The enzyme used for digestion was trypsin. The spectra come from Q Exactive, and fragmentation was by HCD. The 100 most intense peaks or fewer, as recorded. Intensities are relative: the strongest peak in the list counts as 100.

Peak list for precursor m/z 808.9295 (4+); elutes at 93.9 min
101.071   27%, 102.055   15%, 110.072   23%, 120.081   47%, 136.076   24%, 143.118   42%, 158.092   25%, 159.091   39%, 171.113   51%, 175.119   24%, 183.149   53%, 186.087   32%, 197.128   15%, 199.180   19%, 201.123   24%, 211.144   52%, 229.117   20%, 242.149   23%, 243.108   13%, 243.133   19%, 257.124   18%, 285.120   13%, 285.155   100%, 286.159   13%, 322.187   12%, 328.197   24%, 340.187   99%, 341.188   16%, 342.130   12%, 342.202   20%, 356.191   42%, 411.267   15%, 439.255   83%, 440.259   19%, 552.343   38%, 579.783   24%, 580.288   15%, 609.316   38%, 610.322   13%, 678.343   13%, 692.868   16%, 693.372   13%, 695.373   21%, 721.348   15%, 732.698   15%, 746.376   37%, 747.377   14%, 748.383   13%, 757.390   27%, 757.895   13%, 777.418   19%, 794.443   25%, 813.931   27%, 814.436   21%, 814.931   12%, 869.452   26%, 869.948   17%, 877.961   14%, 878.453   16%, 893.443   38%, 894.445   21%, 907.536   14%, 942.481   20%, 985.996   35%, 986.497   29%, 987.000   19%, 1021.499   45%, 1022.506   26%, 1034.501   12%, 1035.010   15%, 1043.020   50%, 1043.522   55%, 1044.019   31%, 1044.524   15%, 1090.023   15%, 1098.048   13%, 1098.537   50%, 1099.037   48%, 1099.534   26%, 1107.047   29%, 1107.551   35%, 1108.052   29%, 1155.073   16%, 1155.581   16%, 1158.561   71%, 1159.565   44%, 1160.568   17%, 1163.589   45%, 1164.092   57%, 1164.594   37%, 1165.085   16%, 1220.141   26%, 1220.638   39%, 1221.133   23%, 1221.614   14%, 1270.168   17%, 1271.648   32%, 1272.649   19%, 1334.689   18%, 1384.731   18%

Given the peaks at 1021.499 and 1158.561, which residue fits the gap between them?
Observed 137.062, residue mass 137.059, matched to histidine (H).

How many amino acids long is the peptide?
28 residues long.

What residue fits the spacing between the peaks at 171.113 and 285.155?
Subtraction gives 114.042, which matches the residue mass of asparagine (N) (114.043).

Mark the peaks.
m/z 101.071: immonium Q
m/z 102.055: immonium E
m/z 110.072: immonium H
m/z 120.081: immonium F
m/z 143.118: a2
m/z 158.092: y1-NH3
m/z 171.113: b2
m/z 175.119: y1
m/z 183.149: internal-PL-CO
m/z 186.087: internal-AN
m/z 201.123: internal-EV-CO
m/z 211.144: internal-PL
m/z 229.117: internal-EV
m/z 242.149: internal-IQ
m/z 243.108: internal-QN
m/z 243.133: internal-LE
m/z 257.124: internal-ANA
m/z 285.155: b3
m/z 286.159: b3 M+1
m/z 322.187: y2
m/z 328.197: a4
m/z 340.187: internal-PLE
m/z 341.188: internal-PLE M+1
m/z 342.202: internal-LEV
m/z 356.191: b4
m/z 439.255: internal-PLEV
m/z 440.259: internal-PLEV M+1
m/z 552.343: internal-PLEVI
m/z 579.783: y9++
m/z 580.288: y9++ M+1
m/z 609.316: y5
m/z 610.322: y5 M+1
m/z 678.343: b7-NH3
m/z 692.868: y11++
m/z 693.372: y11++ M+1
m/z 695.373: b7
m/z 746.376: y6
m/z 747.377: y6 M+1
m/z 748.383: y6 M+2
m/z 757.390: y12++
m/z 757.895: y12++ M+1
m/z 777.418: b8-NH3
m/z 794.443: b8
m/z 813.931: y13++
m/z 814.436: y13++ M+1
m/z 814.931: y13++ M+2
m/z 869.452: y14-NH3++
m/z 869.948: y14-NH3++ M+1
m/z 877.961: y14++
m/z 893.443: y7
m/z 894.445: y7 M+1
m/z 942.481: y15++
m/z 985.996: y16++
m/z 986.497: y16++ M+1
m/z 987.000: y16++ M+2
m/z 1021.499: y8
m/z 1022.506: y8 M+1
m/z 1034.501: y17-NH3++
m/z 1035.010: y17-NH3++ M+1
m/z 1043.020: y17++
m/z 1043.522: y17++ M+1
m/z 1044.019: y17++ M+2
m/z 1044.524: y17++ M+3
m/z 1098.048: y18-H2O++
m/z 1098.537: y18-NH3++
m/z 1099.037: y18-NH3++ M+1
m/z 1099.534: y18-NH3++ M+2
m/z 1107.047: y18++
m/z 1107.551: y18++ M+1
m/z 1108.052: y18++ M+2
m/z 1155.073: y19-NH3++
m/z 1155.581: y19-NH3++ M+1
m/z 1158.561: y9
m/z 1159.565: y9 M+1
m/z 1160.568: y9 M+2
m/z 1163.589: y19++
m/z 1164.092: y19++ M+1
m/z 1164.594: y19++ M+2
m/z 1220.141: y20++
m/z 1220.638: y20++ M+1
m/z 1221.133: y20++ M+2
m/z 1271.648: y10
m/z 1272.649: y10 M+1
m/z 1384.731: y11

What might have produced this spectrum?
  VANAPLEVIIQNSEQLELLHQFHGMVFR, secure

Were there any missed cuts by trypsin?
No, none.